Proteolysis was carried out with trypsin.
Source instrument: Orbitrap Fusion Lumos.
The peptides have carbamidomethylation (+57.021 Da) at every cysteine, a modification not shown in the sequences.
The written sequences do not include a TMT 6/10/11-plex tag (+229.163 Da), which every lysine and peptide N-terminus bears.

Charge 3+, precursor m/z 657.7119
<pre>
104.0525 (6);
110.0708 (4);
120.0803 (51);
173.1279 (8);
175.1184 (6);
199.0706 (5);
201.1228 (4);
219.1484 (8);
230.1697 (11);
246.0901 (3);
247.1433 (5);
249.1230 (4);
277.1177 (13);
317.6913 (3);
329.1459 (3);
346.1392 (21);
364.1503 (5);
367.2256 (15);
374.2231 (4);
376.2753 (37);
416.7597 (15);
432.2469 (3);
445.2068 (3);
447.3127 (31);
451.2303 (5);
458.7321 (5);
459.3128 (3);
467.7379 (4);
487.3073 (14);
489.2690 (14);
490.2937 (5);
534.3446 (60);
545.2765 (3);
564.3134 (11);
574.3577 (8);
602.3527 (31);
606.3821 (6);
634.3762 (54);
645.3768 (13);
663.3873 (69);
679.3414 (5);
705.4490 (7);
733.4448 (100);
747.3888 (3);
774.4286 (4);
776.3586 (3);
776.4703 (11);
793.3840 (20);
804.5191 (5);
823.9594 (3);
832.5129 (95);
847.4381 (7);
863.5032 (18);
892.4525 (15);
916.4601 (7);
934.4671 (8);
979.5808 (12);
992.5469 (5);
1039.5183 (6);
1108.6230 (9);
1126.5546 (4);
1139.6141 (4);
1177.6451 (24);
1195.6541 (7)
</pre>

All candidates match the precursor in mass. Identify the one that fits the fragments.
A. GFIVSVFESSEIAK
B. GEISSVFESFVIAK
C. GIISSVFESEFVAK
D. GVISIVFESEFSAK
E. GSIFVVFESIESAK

GSIFVVFESIESAK, candidate E.

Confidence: secure, 99%
Marked peaks: y1+ 376.2753; y2+ 447.3127; y3+ 534.3446; y4+ 663.3873; y5+ 776.4703; y6+ 863.5032; y7+ 992.5469; y8+ 1139.6141; b2+ 374.2231; b3+ 487.3073; b4+ 634.3762; b5+ 733.4448; b6+ 832.5129; b7+ 979.5808; b8+ 1108.6230; b9+ 1195.6541; y4-H2O+ 645.3768; b9-H2O+ 1177.6451; a3+ 459.3128; a4+ 606.3821; a5+ 705.4490; a6+ 804.5191; int SI-CO 173.1279; int SI 201.1228; int FV-CO 219.1484; int FV 247.1433; int FE-CO 249.1230; int FE 277.1177; int FES-H2O 346.1392; int FES 364.1503; imm(F) 120.0803; tag ion 230.1697